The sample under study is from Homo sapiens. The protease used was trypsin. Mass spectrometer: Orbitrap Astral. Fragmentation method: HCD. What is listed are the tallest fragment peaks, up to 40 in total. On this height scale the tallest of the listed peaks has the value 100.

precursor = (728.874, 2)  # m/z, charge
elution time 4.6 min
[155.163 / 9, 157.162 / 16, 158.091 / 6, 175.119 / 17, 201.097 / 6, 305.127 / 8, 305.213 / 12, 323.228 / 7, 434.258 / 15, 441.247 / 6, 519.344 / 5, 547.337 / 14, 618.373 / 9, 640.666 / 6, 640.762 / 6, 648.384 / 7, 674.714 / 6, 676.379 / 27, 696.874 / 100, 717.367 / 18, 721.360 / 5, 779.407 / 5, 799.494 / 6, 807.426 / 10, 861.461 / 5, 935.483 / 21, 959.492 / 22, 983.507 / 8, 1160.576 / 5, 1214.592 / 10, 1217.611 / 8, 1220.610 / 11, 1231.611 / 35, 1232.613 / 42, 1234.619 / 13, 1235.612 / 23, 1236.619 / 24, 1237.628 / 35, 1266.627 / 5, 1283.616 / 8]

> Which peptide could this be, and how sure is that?
  (tmtpro)-ELEMQISM(ox)R: confident

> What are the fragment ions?
696.87 precursor-CH4SO^2+, 676.38 b3, 959.49 y8-CH4SO, 935.48 b5, 717.37 y6-CH4SO, 175.12 y1, 434.26 b1, 547.34 b2, 305.21 intact tag, 807.43 b4, 305.13 y2-NH3, 648.38 a3, 158.09 y1-NH3, 519.34 a2

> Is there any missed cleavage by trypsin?
It has none.